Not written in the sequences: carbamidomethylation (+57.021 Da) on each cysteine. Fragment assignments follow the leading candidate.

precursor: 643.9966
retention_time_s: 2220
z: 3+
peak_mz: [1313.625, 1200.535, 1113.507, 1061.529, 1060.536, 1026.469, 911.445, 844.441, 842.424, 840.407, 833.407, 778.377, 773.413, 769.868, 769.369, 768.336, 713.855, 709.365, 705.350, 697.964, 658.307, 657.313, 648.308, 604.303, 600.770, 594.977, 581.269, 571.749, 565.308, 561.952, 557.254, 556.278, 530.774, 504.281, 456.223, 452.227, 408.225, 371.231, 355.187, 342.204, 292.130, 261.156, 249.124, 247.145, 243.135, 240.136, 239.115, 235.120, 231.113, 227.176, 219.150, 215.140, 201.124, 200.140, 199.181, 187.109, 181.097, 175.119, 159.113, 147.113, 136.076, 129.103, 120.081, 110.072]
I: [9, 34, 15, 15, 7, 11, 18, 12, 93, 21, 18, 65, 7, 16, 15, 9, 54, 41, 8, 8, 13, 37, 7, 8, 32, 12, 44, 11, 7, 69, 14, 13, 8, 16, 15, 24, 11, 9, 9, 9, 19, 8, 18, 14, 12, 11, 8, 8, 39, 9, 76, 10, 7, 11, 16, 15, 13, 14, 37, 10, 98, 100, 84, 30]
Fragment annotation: 120.081 = imm(F); 136.076 = imm(Y); 175.119 = y(1); 199.181 = int(LL-CO); 201.124 = int(LS); 215.140 = int(EL-CO); 219.150 = a(2); 227.176 = int(LL); 243.135 = int(EL); 247.145 = b(2); 355.187 = y(5)^2; 371.231 = int(KEL); 452.227 = y(3); 456.223 = y(7)^2; 504.281 = b(4); 557.254 = y(9)^2; 561.952 = y(14)^3; 581.269 = y(4); 594.977 = y(15)^3; 600.770 = y(10)^2; 648.308 = y(11)-H2O^2; 657.313 = y(11)^2; 709.365 = y(5); 713.855 = y(12)^2; 769.369 = y(13)-H2O^2; 769.868 = y(13)-NH3^2; 778.377 = y(13)^2; 840.407 = y(6); 842.424 = y(14)^2; 911.445 = y(7); 1026.469 = y(8); 1113.507 = y(9); 1200.535 = y(10); 1313.625 = y(11)
Suggested sequence: FVKELLSSDAMKEYNR - 99%
Mods: none
Precursor error: +0.7 ppm
Explained intensity: 67%
Protein: Inositol polyphosphate-5-phosphatase A (INPP5A, Q14642)
Taxon: Homo sapiens
Order not shown by the fragments: Y14-N15

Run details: Species: Homo sapiens. Enzyme: trypsin. Fragmentation | HCD.